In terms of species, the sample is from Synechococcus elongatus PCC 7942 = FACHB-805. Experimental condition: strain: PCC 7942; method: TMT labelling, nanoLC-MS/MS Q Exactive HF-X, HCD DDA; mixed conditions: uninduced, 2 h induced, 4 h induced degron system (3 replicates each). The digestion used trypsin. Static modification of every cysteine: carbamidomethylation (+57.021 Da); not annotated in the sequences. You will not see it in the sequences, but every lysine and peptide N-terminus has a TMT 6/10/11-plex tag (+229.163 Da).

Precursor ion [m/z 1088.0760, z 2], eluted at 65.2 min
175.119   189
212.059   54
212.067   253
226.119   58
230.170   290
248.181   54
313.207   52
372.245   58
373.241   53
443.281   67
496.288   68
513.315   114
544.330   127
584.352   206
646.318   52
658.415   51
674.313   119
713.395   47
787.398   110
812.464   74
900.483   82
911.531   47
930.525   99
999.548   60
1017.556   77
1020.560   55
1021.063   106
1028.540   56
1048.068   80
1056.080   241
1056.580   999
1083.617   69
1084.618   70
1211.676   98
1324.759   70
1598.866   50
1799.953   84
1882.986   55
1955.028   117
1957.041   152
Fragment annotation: y1 = 175.119, y4 = 513.315, y5 = 584.352, y6 = 713.395, y7 = 812.464, y8 = 911.531, y10 = 1083.617, y11 = 1211.676, y12 = 1324.759, y4-NH3 = 496.288, b4-CH4SO = 674.313, b5-CH4SO = 787.398, b6-CH4SO = 900.483, b7-CH4SO = 1028.540, precursor-CH4SO^2 = 1056.080, tag ion = 230.170, y10 isotope = 1084.618
Putative peptide: M(ox)NSCILQATVVEAPQLR
How sure: firm
Chemical formula: C89[13C]4H160N25[15N]O29S2
Calculated mass: 2174.1390 Da
Precursor error: -0.7 ppm
Residues whose order the peaks leave open: M1-I5, A8-T9, P14-L16